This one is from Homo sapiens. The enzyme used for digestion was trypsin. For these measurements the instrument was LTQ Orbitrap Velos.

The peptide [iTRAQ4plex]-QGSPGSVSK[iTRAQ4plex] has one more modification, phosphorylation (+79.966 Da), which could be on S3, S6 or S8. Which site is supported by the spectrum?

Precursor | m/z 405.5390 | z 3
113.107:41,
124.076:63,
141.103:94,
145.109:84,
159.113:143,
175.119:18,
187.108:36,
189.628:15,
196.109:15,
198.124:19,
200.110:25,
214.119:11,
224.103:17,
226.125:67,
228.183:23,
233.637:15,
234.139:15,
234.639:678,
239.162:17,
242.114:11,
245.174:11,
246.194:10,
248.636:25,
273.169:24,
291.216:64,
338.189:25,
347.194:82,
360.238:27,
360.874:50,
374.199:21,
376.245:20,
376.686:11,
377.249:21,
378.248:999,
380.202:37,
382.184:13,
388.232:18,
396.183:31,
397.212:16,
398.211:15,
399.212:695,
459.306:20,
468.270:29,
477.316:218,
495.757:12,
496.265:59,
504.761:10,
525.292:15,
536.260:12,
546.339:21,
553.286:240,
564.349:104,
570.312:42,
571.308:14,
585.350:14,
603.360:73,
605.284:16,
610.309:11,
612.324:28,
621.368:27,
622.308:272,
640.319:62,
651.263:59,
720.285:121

Assigned site S3: [iTRAQ4plex]-QGS[Phospho]PGSVSK[iTRAQ4plex]. Ion evidence (y4 at 564.349, y5 at 621.368 and b5 at 651.263) fits S3, not S6. Checked against y2 at 378.248, y3 at 477.316 and y4 at 564.349: S3 fits, no fit for S8.

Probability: 0.99
Interpreted peaks: 378.248 (y2), 399.212 (b3-H3PO4), 553.286 (b5-H3PO4), 477.316 (y3), 159.113 (internal-SV-CO), 720.285 (b6-H2O), 564.349 (y4), 145.109 (tag ion), 603.360 (y5-H2O), 291.216 (y1), 640.319 (b6-H3PO4), 651.263 (b5), 496.265 (b4-H3PO4), 187.108 (internal-SV), 360.238 (y2-H2O), 621.368 (y5), 273.169 (b1), 546.339 (y4-H2O), 459.306 (y3-H2O), 239.162 (y3^2+), 224.103 (internal-PGS-H2O), 189.628 (y2^2+), 242.114 (internal-PGS), 245.174 (a1)